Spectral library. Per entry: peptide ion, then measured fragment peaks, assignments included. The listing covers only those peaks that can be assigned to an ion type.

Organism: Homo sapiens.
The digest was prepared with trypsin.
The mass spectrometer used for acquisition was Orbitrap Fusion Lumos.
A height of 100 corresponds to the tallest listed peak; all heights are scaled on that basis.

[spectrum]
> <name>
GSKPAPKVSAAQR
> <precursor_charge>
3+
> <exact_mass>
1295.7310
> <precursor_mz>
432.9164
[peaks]
175.119/20 y1
428.752/73 y8++
441.243/23 b5
445.256/23 y4
512.793/46 y10++
532.282/100 y5
631.353/79 y6
856.496/28 y8
How sure: 99%